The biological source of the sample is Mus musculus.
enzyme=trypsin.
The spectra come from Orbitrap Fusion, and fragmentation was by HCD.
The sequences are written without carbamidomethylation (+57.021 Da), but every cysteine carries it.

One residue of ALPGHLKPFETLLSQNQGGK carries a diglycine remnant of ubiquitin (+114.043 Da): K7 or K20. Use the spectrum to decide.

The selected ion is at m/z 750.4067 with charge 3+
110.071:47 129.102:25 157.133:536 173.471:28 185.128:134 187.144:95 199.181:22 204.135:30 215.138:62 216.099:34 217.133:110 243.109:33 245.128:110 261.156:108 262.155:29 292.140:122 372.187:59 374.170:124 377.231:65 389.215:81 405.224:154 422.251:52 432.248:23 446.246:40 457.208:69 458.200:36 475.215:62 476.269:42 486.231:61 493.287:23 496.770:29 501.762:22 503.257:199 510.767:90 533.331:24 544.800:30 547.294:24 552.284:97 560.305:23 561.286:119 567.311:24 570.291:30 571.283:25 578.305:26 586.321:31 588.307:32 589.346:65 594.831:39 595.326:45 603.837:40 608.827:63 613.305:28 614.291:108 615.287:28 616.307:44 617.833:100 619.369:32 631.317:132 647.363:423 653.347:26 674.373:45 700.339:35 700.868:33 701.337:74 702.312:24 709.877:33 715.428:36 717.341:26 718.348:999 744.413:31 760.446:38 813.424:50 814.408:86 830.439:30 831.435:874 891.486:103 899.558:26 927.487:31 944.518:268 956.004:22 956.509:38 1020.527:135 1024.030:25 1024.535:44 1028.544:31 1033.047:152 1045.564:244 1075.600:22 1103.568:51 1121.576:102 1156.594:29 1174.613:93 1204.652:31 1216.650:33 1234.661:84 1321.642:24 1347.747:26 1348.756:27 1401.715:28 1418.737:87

The residue carrying it is K7: ALPGHLK[GG]PFETLLSQNQGGK. Looking at y7 at 718.348, y8 at 831.435 and y10 at 1045.564, the match is with K7, not with K20.

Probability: 99%
Marked peaks: 110.071 [H immonium] | 129.102 [y1-H2O] | 157.133 [a2] | 185.128 [b2] | 187.144 [int. TL-CO] | 204.135 [y2] | 215.138 [int. TL] | 216.099 [int. SQ] | 217.133 [int. PF-CO] | 243.109 [int. QN] | 245.128 [int. PF] | 261.156 [y3] | 292.140 [int. PGH] | 372.187 [y4-NH3] | 374.170 [int. PFE] | 389.215 [y4] | 405.224 [int. LPGH] | 458.200 [int. SQNQ] | 486.231 [y5-NH3] | 493.287 [int. HLK[GG]] | 503.257 [y5] | 588.307 [int. PFETL] | 589.346 [b6] | 614.291 [y6-NH3] | 616.307 [int. K[GG]PFE] | 631.317 [y6] | 647.363 [int. PGHLK[GG]] | 653.347 [b11^2+] | 700.339 [y7-H2O] | 700.868 [y13-H2O^2+] | 709.877 [y13^2+] | 718.348 [y7] | 744.413 [precursor-H2O^3+] | 813.424 [y8-H2O] | 814.408 [y8-NH3] | 831.435 [y8] | 927.487 [y9-NH3] | 944.518 [y9] | 956.004 [y16^2+] | 956.509 [y16^2+ iso1] | 1024.030 [y18-H2O^2+] | 1024.535 [y18-NH3^2+] | 1028.544 [y10-NH3] | 1033.047 [y18^2+] | 1045.564 [y10] | 1075.600 [b9] | 1156.594 [y11-H2O] | 1174.613 [y11] | 1204.652 [b10] | 1401.715 [y13-NH3] | 1418.737 [y13]